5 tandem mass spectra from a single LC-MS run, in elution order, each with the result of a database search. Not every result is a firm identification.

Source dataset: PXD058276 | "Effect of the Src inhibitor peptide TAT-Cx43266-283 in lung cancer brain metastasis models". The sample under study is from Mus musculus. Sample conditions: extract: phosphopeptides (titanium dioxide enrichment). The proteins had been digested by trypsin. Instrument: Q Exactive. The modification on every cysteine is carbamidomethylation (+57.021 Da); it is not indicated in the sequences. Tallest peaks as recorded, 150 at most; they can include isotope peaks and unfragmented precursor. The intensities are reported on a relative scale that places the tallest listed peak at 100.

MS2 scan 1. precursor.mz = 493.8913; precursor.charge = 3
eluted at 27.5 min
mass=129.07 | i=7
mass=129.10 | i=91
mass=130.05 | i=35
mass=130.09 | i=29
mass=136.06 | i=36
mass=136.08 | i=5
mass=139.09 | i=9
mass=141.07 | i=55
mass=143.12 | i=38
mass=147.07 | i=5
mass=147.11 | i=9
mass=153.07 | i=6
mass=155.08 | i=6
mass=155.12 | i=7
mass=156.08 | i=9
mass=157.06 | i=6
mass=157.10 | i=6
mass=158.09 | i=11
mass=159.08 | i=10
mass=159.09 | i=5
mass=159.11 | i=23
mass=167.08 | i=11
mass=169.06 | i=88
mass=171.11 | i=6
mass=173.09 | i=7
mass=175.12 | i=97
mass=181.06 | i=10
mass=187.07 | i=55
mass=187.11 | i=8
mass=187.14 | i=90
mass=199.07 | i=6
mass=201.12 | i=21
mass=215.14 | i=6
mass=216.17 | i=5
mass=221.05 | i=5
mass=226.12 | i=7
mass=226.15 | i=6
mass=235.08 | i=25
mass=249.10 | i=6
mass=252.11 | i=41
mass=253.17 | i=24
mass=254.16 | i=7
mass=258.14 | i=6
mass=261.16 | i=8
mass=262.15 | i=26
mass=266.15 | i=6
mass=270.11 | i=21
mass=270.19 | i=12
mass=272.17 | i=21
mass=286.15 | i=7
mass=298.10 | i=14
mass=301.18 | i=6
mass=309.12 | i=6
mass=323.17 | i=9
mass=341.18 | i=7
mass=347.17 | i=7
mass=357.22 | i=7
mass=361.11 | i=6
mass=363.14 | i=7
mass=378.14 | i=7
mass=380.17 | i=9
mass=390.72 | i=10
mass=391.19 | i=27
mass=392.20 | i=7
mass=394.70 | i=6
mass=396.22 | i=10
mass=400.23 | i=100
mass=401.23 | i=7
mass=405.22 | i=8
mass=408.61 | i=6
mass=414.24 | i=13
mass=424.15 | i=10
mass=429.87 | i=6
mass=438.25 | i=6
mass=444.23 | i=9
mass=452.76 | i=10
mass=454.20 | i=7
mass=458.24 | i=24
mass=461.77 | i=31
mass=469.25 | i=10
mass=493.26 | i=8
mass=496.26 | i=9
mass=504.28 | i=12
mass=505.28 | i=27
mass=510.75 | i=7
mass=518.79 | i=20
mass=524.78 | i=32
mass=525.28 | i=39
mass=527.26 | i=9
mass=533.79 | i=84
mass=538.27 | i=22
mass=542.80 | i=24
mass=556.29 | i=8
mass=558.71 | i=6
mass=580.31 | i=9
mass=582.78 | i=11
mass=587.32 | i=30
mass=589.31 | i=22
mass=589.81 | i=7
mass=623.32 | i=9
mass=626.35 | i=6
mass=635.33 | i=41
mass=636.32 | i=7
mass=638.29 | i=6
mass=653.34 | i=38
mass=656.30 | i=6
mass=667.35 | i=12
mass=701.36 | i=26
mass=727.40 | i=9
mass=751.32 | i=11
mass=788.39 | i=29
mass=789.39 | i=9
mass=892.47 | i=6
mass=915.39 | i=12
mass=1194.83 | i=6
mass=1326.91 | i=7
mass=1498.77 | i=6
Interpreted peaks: y_1 +R (175.12), y_3 +PQ (400.23), y_6 +PSS[Phospho] (751.32), y_8++ +LR (510.75), y_10++ +GS (582.78), b_2 +EG (187.07), y_1-NH3 (158.09), y_2-NH3 (286.15), y_4-H3PO4 (469.25), y_5-H3PO4 (556.29), y_6-H3PO4 (653.34), y_7-H3PO4++ (405.22), y_8-H3PO4++ (461.77), y_9-H3PO4++ (505.28), y_10-H3PO4++ (533.79), y_11-H2O++ (638.29), b_2-H2O (169.06), b_3-H2O (298.10), a_2 (159.08), internal GSL (258.14), internal SLR (357.22), internal GSLR (414.24), y_3 M+1 (401.23)
First choice: EGEGSLRPSS[Phospho]PQR
Assignment confidence: 90%
Alternatives: EGEGSLRPS[Phospho]SPQR [5%]
The peaks do not settle the modification site.
Theoretical neutral mass: 1478.6515 Da
Intensity explained: 32%

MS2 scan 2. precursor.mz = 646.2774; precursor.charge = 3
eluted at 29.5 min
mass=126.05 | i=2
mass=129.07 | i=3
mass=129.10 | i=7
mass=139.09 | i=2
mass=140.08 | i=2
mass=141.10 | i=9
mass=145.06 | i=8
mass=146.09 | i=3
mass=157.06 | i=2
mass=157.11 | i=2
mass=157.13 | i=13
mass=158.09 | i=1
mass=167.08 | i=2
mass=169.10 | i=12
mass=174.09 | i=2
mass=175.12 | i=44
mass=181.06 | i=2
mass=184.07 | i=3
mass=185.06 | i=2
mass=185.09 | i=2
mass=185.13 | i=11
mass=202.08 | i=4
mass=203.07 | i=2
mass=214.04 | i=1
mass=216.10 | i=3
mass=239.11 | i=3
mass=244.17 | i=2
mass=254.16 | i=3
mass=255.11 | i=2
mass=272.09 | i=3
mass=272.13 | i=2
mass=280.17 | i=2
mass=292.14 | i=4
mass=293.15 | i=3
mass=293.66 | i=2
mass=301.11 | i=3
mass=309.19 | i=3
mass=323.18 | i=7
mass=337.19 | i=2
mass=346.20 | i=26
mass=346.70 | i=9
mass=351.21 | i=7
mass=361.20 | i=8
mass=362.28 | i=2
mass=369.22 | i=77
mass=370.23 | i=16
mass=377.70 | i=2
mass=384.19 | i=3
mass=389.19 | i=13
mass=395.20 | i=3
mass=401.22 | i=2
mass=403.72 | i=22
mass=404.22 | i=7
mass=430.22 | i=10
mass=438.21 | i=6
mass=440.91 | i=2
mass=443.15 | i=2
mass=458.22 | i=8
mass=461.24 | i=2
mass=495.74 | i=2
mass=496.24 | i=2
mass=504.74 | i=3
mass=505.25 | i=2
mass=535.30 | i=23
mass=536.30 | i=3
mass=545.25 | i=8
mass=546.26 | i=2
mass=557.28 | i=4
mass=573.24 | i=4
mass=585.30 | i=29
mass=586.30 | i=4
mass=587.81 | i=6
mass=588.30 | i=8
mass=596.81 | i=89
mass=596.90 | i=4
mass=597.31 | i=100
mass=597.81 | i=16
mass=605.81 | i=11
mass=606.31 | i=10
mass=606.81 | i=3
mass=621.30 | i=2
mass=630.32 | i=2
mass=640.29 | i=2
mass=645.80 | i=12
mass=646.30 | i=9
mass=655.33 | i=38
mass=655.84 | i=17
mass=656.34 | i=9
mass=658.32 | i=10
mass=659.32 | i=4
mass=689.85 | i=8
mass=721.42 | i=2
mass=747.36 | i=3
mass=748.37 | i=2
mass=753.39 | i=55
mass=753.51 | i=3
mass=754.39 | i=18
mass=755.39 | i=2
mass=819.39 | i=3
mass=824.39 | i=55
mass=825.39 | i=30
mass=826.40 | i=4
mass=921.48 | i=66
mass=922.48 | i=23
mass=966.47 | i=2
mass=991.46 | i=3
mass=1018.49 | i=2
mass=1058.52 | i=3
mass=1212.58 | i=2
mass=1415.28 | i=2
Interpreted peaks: y_1 +R (175.12), y_3 +PE (401.22), y_5 +PS (585.30), y_5++ (293.15), y_7 +PA (753.39), y_9 +PA (921.48), y_9++ (461.24), y_13++ (655.33), b_2 +GS (145.06), y_1-H2O (157.11), y_1-NH3 (158.09), y_3-NH3 (384.19), y_14-H3PO4++ (689.85), y_15-H3PO4++ (747.36), b_5-H2O (443.15), internal PGH (292.14), internal PAPA (337.19), internal PPGH (389.19), internal PPGHPA (557.28), y_5++ M+1 (293.66), y_5 M+1 (586.30), y_13++ M+1 (655.84), y_13++ M+2 (656.34), y_7 M+1 (754.39), y_7 M+2 (755.39), y_9 M+1 (922.48)
First choice: GSNSDS[Phospho]PPGHPAPAPSPER
Assignment confidence: 98%
Theoretical neutral mass: 1935.8112 Da
Intensity explained: 32%

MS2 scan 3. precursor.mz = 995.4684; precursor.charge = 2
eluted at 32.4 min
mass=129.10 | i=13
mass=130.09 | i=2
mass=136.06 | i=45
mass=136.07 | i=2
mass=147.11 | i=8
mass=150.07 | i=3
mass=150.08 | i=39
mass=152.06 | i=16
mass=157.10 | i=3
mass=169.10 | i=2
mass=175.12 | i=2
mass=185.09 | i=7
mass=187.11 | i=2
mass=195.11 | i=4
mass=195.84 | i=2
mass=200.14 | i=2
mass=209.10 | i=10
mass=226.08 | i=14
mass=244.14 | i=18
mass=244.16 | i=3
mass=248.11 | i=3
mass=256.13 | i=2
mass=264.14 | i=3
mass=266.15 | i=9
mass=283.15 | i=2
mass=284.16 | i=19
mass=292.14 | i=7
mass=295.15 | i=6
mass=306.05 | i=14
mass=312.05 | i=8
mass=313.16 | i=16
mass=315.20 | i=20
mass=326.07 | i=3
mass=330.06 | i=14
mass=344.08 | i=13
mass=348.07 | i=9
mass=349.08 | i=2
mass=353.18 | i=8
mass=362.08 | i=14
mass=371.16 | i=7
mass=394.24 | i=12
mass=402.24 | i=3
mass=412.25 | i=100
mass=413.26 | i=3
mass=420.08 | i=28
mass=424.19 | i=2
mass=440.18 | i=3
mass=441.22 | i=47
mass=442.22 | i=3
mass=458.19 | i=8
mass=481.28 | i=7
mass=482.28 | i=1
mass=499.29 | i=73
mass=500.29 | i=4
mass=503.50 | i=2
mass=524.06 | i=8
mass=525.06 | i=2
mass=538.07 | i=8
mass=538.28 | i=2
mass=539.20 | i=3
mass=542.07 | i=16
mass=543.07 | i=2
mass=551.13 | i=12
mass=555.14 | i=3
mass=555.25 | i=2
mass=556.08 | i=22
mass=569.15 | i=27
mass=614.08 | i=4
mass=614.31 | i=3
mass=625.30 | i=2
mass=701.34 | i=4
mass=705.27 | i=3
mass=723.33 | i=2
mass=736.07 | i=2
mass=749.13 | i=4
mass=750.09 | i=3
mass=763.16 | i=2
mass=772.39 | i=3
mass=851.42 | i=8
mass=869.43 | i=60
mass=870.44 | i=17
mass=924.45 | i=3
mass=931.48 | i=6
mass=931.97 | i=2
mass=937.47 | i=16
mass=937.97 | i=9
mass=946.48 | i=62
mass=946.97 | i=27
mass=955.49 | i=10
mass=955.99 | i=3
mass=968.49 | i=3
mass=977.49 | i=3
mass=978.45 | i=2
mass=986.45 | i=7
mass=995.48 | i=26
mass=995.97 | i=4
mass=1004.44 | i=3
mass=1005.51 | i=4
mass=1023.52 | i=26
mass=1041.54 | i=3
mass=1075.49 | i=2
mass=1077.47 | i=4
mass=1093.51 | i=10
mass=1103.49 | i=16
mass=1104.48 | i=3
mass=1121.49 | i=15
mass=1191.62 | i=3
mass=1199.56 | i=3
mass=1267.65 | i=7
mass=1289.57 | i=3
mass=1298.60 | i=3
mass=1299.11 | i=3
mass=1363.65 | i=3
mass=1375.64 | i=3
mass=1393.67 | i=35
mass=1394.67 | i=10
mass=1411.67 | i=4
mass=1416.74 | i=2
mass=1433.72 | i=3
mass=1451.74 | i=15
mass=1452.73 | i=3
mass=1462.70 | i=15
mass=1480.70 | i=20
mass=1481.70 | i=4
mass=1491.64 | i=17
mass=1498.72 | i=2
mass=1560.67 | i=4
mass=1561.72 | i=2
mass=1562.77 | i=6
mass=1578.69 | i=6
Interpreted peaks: y_1 +K (147.11), y_3 +PA (315.20), y_4 +P (412.25), y_5 +S (499.29), y_6 +D (614.31), y_7 +S (701.34), y_8 +A (772.39), y_9 +P (869.43), y_10 +V (968.49), y_13 +PTT (1267.65), y_15 +PS (1451.74), b_2 +RS (244.14), b_4 +S[Phospho]Q (539.20), b_10 (1121.49), b_12 +PA (1289.57), b_14 +SD (1491.64), b_15 +S (1578.69), y_1-H2O (129.10), y_1-NH3 (130.09), y_2-H2O (200.14), y_4-H2O (394.24), y_5-H2O (481.28), y_9-H2O (851.42), y_15-H2O (1433.72), y_16-NH3 (1562.77), b_3-H3PO4 (313.16), b_4-H3PO4 (441.22), b_6-H3PO4 (625.30), b_6-H2O (705.27), b_9-H3PO4 (924.45), b_10-H3PO4 (1023.52), b_10-H2O (1103.49), b_12-H3PO4 (1191.62), b_14-H3PO4 (1393.67), b_15-H3PO4 (1480.70), b_15-H2O (1560.67), a_10 (1093.51), parent-H3PO4++ (946.48), parent-H2O++ (986.45), internal PS-CO (157.10), internal PA (169.10), internal PS (185.09), internal PP (195.11), internal PAS (256.13), internal PPA (266.15), internal SPPA (353.18), internal PASD (371.16), internal PASDS (458.19), y_4 M+1 (413.26), b_4-H3PO4 M+1 (442.22), y_5-H2O M+1 (482.28), y_5 M+1 (500.29), y_9 M+1 (870.44), parent-H3PO4++ M+1 (946.97), b_10-H2O M+1 (1104.48), b_14-H3PO4 M+1 (1394.67), y_15 M+1 (1452.73), b_15-H3PO4 M+1 (1481.70)
First choice: RSS[Phospho]QPSPTTVPASDSPPAK
Assignment confidence: 90%
Alternatives: RS[Phospho]SQPSPTTVPASDSPPAK [10%]
The peaks do not settle the modification site.
Theoretical neutral mass: 1988.9204 Da
Intensity explained: 59%

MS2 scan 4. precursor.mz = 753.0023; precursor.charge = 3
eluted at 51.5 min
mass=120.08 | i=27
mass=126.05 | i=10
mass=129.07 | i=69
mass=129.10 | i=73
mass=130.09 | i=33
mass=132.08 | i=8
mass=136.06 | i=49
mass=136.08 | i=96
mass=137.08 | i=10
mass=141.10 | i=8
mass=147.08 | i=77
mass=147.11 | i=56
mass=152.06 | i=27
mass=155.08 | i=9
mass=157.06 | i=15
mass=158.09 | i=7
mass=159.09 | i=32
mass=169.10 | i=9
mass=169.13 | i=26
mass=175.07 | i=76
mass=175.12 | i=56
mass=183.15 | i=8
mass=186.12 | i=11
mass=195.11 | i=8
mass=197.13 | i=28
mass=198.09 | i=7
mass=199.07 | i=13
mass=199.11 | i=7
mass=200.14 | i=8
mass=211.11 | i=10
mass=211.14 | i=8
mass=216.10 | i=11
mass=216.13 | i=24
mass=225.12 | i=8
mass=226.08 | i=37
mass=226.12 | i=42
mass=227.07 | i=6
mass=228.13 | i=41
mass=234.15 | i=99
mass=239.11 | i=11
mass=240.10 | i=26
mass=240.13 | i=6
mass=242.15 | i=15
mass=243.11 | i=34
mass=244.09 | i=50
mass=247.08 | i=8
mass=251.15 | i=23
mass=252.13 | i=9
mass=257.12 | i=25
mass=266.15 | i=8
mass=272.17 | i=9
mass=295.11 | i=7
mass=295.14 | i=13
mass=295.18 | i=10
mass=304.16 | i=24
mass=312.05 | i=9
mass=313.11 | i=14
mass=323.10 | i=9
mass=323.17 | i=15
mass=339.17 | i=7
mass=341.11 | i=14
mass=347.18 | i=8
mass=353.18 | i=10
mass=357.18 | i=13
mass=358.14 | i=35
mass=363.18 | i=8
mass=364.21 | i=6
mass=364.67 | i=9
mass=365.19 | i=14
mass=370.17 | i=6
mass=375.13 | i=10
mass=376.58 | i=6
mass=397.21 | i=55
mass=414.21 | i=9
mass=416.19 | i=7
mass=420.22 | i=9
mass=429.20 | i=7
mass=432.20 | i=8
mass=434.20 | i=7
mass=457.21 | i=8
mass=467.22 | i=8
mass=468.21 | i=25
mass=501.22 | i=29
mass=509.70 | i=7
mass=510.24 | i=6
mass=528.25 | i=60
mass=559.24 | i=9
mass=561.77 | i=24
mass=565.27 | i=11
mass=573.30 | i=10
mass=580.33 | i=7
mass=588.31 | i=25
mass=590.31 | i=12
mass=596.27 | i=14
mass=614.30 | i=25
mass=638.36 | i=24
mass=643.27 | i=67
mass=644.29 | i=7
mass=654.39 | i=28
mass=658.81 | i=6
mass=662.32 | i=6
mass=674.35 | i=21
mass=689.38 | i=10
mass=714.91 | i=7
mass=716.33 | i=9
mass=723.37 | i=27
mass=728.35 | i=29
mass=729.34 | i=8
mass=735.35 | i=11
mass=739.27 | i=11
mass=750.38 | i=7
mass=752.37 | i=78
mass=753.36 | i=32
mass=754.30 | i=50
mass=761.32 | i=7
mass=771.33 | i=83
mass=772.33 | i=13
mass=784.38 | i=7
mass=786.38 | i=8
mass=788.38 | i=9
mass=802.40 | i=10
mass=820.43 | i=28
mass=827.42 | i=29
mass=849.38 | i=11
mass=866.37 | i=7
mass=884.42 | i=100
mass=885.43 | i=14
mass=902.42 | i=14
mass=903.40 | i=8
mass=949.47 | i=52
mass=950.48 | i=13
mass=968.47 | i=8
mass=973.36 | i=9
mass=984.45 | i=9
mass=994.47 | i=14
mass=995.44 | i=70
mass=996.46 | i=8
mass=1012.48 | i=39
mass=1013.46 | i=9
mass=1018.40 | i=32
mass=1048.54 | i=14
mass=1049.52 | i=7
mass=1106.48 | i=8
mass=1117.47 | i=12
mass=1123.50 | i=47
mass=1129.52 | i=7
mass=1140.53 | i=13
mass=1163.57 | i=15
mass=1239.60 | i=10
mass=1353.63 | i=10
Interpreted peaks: y_1 +K (147.11), y_2 +S (234.15), y_3 +Y (397.21), y_3++ (199.11), y_4 +M (528.25), y_5 +D (643.27), y_6 +Q (771.33), y_7 +L (884.42), y_8 +Q (1012.48), y_9 +Q (1140.53), y_10 +V (1239.60), y_11 +N (1353.63), y_13++ +HL (802.40), b_2 +SS (175.07), b_9 (1018.40), b_9++ (509.70), b_10 +V (1117.47), b_10++ (559.24), y_1-H2O (129.10), y_1-NH3 (130.09), y_2-H2O (216.13), y_4-H2O (510.24), y_7-NH3++ (434.20), y_8-H2O (994.47), y_8-NH3 (995.44), y_9-NH3 (1123.50), y_9-H2O++ (561.77), y_16-H3PO4++ (949.47), b_2-H2O (157.06), b_3-H2O (244.09), a_2 (147.08), internal LN-CO (200.14), internal PQ (226.12), internal LN (228.13), internal QL (242.15), internal DM (247.08), internal HL (251.15), internal QQ (257.12), internal LQD (357.18), internal PQH (363.18), internal HLN (365.19), internal QDM (375.13), internal PQHLN (590.31), internal PQHLNV (689.38), imm Y (136.08), imm Y M+1 (137.08), y_6 M+1 (772.33), y_7 M+1 (885.43)
First choice: SSSS[Phospho]PQHLNVQQLQDMYSK
Assignment confidence: 80%
Alternatives: SSS[Phospho]SPQHLNVQQLQDMYSK [15%]
The peaks do not settle the modification site.

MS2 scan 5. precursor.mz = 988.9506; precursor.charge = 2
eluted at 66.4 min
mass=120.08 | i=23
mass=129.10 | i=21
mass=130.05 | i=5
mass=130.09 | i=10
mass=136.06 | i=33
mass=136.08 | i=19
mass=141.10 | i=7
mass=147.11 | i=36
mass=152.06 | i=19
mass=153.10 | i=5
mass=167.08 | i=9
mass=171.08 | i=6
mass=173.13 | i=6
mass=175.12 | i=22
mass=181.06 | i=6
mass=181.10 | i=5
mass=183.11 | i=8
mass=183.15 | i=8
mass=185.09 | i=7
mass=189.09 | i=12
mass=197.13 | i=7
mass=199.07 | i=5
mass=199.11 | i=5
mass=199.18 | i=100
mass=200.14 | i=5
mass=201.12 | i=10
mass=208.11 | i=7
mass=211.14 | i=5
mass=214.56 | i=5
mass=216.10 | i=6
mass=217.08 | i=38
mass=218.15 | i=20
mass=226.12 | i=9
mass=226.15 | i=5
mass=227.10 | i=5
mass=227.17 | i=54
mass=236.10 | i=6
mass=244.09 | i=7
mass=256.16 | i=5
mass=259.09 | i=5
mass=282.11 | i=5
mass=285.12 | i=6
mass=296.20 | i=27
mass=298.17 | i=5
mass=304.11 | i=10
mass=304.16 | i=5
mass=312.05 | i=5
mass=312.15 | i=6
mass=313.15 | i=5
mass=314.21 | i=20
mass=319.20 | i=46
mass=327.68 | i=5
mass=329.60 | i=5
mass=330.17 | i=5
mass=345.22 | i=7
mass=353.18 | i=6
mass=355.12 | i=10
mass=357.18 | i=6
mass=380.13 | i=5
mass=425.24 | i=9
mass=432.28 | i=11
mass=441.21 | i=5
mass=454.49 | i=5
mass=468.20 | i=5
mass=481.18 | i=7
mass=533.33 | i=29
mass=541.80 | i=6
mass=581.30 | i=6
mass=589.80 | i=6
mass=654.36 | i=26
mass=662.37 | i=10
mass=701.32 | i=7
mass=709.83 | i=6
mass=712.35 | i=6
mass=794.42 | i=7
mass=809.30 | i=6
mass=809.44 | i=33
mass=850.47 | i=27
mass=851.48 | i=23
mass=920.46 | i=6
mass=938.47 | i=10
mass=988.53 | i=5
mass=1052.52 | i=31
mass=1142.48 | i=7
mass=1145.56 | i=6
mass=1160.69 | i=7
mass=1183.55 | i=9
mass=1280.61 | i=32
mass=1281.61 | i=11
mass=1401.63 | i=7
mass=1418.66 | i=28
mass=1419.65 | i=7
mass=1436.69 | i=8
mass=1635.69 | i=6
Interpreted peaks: y_1 +K (147.11), y_2 +A (218.15), y_3 +T (319.20), y_4 +L (432.28), y_5 +T (533.33), y_6 +E (662.37), y_7 +F (809.44), y_8 +E (938.47), y_9 +N (1052.52), y_10 +M (1183.55), y_11 +P (1280.61), b_2 +LI (227.17), b_3 +S (314.21), y_1-H2O (129.10), y_1-NH3 (130.09), y_2-H2O (200.14), y_2-NH3 (201.12), y_8-H2O (920.46), b_3-H2O (296.20), b_4-H2O (425.24), a_2 (199.18), internal SE-CO (189.09), internal SE-H2O (199.07), internal NE-CO (216.10), internal SE (217.08), internal NE (244.09), internal SES (304.11), internal ISE-H2O (312.15), internal ISE (330.17), imm F (120.08), y_11 M+1 (1281.61)
First choice: LISESS[Phospho]PMNEFETLTAK
Assignment confidence: 80%
Alternatives: LISES[Phospho]SPMNEFETLTAK [15%]
The peaks do not settle the modification site.